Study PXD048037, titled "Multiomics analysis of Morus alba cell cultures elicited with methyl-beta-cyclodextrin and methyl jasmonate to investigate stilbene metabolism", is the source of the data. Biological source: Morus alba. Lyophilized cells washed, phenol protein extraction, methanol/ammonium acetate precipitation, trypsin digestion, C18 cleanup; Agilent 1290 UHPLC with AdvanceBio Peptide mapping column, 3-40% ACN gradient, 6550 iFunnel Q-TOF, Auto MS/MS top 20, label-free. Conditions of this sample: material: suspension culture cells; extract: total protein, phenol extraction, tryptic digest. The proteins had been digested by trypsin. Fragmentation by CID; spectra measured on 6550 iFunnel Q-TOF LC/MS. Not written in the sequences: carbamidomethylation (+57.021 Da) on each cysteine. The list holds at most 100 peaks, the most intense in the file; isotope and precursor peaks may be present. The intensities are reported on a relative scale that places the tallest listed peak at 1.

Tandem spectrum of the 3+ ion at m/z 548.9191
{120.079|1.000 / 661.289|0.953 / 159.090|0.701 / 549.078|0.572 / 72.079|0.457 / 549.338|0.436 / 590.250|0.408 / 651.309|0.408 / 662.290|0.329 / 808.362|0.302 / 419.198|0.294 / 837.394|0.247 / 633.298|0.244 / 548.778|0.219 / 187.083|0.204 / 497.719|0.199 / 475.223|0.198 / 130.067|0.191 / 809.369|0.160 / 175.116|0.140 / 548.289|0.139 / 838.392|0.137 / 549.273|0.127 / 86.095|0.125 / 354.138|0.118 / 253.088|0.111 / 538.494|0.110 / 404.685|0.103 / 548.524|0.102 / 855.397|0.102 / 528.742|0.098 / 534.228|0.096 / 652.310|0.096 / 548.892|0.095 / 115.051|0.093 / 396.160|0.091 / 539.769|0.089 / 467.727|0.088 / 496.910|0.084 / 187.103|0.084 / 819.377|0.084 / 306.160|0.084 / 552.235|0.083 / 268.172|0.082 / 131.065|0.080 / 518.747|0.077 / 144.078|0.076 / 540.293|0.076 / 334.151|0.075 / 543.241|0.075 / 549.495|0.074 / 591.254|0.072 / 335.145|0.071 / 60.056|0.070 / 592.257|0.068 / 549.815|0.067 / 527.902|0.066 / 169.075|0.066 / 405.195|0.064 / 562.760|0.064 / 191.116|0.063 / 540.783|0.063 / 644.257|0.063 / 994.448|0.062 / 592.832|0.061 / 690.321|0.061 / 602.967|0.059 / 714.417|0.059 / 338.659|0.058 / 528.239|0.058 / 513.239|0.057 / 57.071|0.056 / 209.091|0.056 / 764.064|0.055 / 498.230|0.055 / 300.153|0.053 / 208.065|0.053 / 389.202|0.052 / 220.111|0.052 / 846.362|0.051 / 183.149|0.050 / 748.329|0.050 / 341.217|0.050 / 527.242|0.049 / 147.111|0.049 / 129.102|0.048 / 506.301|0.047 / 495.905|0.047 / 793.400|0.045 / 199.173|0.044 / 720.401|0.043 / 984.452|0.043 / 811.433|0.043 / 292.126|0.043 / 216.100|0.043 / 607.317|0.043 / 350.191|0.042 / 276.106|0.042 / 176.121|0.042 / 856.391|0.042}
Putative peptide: DHTPTVWFADNGER (high)
Modifications: none
Calculated mass: 1643.7328 Da
Matched intensity: 56%
Protein match: Eukaryotic translation initiation factor 3 subunit I (L484_004610, W9SJS4)
Location: 134-147
Precursor neutral mass: 1643.735 Da
Peak labels: 72.079 (immonium V); 120.079 (immonium F); 159.090 (immonium W); 175.116 (y1); 176.121 (y1 M+1); 253.088 (b2); 300.153 (internal TPT); 354.138 (b3); 396.160 (y7-NH3 2+); 404.685 (y7 2+); 419.198 (b7 2+); 475.223 (y4); 497.719 (y8 2+); 534.228 (b5-H2O); 543.241 (p-NH3 3+); 552.235 (b5); 590.250 (y5); 591.254 (y5 M+1); 633.298 (b6-H2O); 644.257 (y6-NH3); 651.309 (b6); 652.310 (b6 M+1); 661.289 (y6); 662.290 (y6 M+1); 808.362 (y7); 809.369 (y7 M+1); 819.377 (b7-H2O); 837.394 (b7); 838.392 (b7 M+1); 984.452 (b8); 994.448 (y8)